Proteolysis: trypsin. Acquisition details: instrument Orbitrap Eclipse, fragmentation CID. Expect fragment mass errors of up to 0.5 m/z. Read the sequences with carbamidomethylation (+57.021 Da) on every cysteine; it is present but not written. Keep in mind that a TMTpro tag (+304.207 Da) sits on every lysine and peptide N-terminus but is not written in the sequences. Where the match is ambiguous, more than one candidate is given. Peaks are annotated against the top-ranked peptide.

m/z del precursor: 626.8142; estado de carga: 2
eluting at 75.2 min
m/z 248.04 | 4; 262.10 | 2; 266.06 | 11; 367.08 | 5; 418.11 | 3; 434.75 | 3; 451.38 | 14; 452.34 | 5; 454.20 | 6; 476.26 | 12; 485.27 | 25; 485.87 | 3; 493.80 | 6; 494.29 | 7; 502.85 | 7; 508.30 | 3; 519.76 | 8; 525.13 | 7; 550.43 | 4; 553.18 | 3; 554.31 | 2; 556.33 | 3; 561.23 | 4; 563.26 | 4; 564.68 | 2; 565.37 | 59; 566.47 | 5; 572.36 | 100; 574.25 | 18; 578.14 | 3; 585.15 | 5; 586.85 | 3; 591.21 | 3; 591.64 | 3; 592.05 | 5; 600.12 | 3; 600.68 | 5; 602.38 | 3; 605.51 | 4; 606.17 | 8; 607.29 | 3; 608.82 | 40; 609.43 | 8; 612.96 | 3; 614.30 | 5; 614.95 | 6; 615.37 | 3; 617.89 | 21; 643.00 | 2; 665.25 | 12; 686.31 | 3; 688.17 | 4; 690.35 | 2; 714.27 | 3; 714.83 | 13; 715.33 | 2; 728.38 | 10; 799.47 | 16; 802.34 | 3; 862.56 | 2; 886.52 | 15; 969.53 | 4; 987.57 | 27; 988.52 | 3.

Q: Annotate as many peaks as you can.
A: 266.06 (y2 +CS), 367.08 (y3 +T), 454.20 (y4 +S), 525.13 (y5 +A), 688.17 (y6 +Y), 565.37 (b2 +FL), 728.38 (b3 +Y), 799.47 (b4 +A), 886.52 (b5 +S), 987.57 (b6 +T), 248.04 (y2-H2O), 969.53 (b6-H2O), 617.89 (prec-H2O²⁺), 566.47 (b2 iso1), 988.52 (b6 iso1)

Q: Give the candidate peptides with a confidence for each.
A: FLYASTCS (0.99)

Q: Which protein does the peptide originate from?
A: UDP-glucose 4-epimerase (KY5_0153c, A0A291Q0G1), residues 110 to 117.

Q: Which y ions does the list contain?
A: y2, y3, y4, y5 and y6.